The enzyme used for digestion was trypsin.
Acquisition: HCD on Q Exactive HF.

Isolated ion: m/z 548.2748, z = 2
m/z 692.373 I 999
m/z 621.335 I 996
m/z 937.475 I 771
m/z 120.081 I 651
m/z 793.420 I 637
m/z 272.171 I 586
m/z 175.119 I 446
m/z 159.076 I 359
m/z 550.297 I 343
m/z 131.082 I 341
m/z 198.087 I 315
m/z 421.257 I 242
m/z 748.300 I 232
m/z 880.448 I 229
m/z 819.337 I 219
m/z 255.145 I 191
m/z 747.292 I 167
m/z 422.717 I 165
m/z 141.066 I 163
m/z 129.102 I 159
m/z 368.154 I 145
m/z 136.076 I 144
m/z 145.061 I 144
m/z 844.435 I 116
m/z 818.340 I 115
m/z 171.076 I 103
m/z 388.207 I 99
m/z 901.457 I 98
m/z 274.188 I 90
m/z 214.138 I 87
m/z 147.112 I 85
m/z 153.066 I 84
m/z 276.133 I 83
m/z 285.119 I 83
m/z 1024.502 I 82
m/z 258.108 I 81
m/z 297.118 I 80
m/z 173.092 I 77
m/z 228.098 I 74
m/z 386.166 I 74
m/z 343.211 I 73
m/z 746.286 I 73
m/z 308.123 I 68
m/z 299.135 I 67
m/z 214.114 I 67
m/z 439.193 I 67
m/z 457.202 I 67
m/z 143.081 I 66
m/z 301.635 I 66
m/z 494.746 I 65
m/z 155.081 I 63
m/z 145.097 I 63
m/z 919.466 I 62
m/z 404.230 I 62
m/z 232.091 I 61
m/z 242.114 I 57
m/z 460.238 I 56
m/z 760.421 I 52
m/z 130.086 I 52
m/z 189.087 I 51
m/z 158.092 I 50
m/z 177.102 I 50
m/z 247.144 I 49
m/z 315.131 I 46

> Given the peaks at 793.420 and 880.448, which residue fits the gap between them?
The spacing comes out at 87.028. That corresponds to serine (S), residue mass 87.032.

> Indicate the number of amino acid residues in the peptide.
The peptide has 11 residues.

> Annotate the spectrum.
{"y1": 175.12, "y2": 274.19, "y3": 421.26, "y4": 550.30, "y5": 621.34, "y6": 692.37, "y7": 793.42, "y8": 880.45, "y9": 937.48, "y10": 1024.50, "b2": 159.08, "y1-NH3": 158.09, "y3-NH3": 404.23, "y7-H2O++": 388.21, "y9-H2O": 919.47, "y9-H2O++": 460.24, "b2-H2O": 141.07, "b3-H2O": 198.09, "b4-H2O": 285.12, "b5-H2O": 386.17, "b6-H2O": 457.20, "a2": 131.08, "int. AA": 143.08, "int. SG": 145.06, "int. TA-CO": 145.10, "int. TA-H2O": 155.08, "int. ST-H2O": 171.08, "int. TA": 173.09, "int. ST": 189.09, "int. SGS": 232.09, "int. FV": 247.14, "imm. F": 120.08}

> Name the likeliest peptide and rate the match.
* ASGSTAAEFVR - 99%

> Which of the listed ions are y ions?
y1, y2, y3, y4, y5, y6, y7, y8, y9 and y10.

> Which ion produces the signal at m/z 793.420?
m/z 793.420 is assigned as y7, that is, the last 7 residues (TAAEFVR), charge 1+.

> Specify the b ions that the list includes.
b2.

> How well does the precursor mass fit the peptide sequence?
m/z calculated: 548.2751. Resulting error: -0.5 ppm.